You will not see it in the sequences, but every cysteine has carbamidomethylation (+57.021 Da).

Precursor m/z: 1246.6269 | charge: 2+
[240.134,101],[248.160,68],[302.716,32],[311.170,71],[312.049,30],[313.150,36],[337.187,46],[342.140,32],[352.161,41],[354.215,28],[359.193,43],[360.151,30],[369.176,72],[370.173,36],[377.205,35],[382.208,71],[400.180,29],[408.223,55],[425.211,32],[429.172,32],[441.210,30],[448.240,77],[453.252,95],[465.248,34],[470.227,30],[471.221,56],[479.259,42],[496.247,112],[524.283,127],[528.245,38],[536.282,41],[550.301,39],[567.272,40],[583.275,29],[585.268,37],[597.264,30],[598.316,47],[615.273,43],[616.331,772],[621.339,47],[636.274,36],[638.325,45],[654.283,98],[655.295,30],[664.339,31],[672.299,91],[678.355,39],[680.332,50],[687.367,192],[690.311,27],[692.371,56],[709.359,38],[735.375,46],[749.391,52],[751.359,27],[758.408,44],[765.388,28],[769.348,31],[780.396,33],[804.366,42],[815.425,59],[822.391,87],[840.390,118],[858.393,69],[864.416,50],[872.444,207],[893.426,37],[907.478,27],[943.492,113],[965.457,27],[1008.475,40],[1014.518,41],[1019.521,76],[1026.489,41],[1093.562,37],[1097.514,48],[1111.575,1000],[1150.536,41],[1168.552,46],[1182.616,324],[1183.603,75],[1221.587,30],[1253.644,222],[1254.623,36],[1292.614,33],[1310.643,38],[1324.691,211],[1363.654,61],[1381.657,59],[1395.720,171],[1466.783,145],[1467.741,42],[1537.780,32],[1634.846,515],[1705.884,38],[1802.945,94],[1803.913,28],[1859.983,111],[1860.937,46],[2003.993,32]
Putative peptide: SVSSGAGSGPAPAAAAAAPAAGGAAPAAETK
Assignment confidence: 99%
Not ruled out: none
Modified residues: none
Theoretical neutral mass: 2491.2303 Da
Backbone bonds with an ion: 22 of 30
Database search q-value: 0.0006
Species: Caenorhabditis elegans
Measured neutral mass: 2491.239 Da
Termini: one end was not made by the enzyme
Residues whose order the peaks leave open: S1-A6, G7-S8, P26-A27, T30-K31
Assignments:
240.13 → internal APA
248.16 → y2
311.17 → internal APAA
313.15 → internal SGPA
337.19 → internal PAPA
359.19 → y3-H2O
369.18 → internal PAAE
377.21 → y3
382.21 → internal PAAAA
400.18 → b5-H2O
408.22 → internal PAPAA
425.21 → internal PAAGGA
448.24 → y4
470.23 → internal PAAET
471.22 → b6-H2O
479.26 → internal PAPAAA
528.25 → b7-H2O
598.32 → y6-H2O
615.27 → b8-H2O
616.33 → y6
672.30 → b9-H2O
687.37 → y7
690.31 → b9
758.41 → y8
769.35 → b10-H2O
815.43 → y9
840.39 → b11-H2O
858.39 → b11
872.44 → y10
943.49 → y11
1008.48 → b13-H2O
1014.52 → y12
1026.49 → b13
1093.56 → y13-H2O
1097.51 → b14
1111.58 → y13
1150.54 → b15-H2O
1168.55 → b15
1182.62 → y14
1221.59 → b16-H2O
1253.64 → y15
1292.61 → b17-H2O
1310.64 → b17
1324.69 → y16
1363.65 → b18-H2O
1381.66 → b18
1395.72 → y17
1466.78 → y18
1537.78 → y19
1634.85 → y20
1705.88 → y21
1802.95 → y22
1859.98 → y23
2003.99 → y25

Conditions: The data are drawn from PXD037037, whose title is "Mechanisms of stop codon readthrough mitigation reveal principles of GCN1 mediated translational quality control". The study's record names Caenorhabditis elegans and Homo sapiens. enzyme=trypsin. Instrument: Q Exactive HF; fragmentation: HCD.